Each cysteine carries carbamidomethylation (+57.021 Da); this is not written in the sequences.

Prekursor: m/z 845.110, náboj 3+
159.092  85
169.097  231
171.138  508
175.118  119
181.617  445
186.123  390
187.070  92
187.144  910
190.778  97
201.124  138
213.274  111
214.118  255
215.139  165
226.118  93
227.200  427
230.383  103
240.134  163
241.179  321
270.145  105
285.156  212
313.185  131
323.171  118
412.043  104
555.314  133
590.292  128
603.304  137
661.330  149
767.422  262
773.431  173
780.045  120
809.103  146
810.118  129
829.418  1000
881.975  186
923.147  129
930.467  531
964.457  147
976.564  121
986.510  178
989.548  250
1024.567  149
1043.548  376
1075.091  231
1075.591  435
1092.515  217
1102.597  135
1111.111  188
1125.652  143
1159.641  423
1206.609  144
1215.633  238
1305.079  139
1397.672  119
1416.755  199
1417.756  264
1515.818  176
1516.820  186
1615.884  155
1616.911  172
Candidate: NVAGYSCLVAGILTALTPAAAAWDK - 90%
PTMs: only the fixed ones
Calculated mass: 2532.3046 Da
Cleavages seen: 10 of 24
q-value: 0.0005
From protein: LP19554p (Dmel\CG9864, Q494G1)
Residues: 99-123
Stretches of unproven order: N1-V2, G4-V9, A10-G11, T14-A15, P18-A19, A21-K25
Labelled peaks:
mz,ion
159.092,imm W
186.123,a_2
214.118,b_2
240.134,int(PAA)
270.145,int(TPA)
285.156,b_3
590.292,y_5
661.330,y_6
829.418,y_8
930.467,y_9
964.457,b_9
1043.548,y_10
1092.515,b_11
1215.633,y_12

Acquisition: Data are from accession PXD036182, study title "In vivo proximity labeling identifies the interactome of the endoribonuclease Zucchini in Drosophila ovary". Taxon: Drosophila melanogaster. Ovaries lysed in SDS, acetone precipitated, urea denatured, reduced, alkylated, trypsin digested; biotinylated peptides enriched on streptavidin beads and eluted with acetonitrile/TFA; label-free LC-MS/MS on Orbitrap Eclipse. The sample: material: ovary; genotype: transgenic Zucchini-TurboID; treatment: bait: Zucchini-TurboID; extract: streptavidin-enriched biotinylated peptides. The peptides come from proteins digested with trypsin. Acquisition details: instrument Orbitrap Eclipse, fragmentation HCD.